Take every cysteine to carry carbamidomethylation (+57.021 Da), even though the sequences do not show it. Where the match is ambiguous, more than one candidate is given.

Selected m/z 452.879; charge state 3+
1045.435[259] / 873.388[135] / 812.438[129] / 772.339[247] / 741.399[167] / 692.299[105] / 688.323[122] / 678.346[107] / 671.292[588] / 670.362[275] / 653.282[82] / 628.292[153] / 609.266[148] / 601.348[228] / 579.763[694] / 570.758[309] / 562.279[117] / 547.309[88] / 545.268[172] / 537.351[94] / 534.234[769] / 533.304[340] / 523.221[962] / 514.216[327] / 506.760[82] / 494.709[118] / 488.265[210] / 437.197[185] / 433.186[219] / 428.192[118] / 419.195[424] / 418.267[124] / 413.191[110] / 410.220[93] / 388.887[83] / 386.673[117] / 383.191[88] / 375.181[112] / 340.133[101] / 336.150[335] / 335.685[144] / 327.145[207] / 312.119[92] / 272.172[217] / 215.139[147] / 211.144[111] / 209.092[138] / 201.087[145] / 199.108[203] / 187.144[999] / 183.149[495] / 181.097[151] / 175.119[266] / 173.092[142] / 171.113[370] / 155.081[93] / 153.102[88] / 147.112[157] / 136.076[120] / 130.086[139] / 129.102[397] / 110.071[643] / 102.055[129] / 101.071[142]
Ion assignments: no ion series assigned
Best match: no confident match

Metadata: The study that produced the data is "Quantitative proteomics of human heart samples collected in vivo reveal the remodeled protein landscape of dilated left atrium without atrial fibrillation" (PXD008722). The sample derives from Homo sapiens. Recorded for this sample: material: right atrium biopsy; clinical group: mitral valve regurgitation; fraction: 1. The digestion used trypsin. Peptides were fragmented with HCD and the spectra were recorded on Q Exactive.